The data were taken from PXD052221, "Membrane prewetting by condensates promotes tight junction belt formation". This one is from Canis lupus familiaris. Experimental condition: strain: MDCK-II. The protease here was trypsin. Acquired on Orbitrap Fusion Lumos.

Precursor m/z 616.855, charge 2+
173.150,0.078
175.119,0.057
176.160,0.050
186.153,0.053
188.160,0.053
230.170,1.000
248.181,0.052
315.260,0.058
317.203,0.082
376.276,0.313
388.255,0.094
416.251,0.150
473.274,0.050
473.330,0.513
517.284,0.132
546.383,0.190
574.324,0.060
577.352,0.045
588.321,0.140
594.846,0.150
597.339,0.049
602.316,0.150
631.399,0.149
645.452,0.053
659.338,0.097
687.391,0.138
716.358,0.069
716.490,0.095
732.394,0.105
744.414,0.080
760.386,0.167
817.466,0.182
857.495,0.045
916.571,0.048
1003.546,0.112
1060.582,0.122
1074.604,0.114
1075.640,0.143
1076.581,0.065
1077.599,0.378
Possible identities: {"[TMT6plex]-WGEGTPK[TMT6plex]": 0.99}
Chemical formula: C51[13C]8H91N11[15N]2O15
Explained intensity: 53%
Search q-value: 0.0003
Taxon: Canis lupus
Ions assigned: 230.170 is intact tag; 376.276 is y1; 388.255 is a1; 416.251 is b1; 473.274 is b2; 473.330 is y2; 574.324 is a3; 602.316 is b3; 631.399 is y4; 659.338 is b4; 732.394 is a5; 760.386 is b5; 817.466 is y6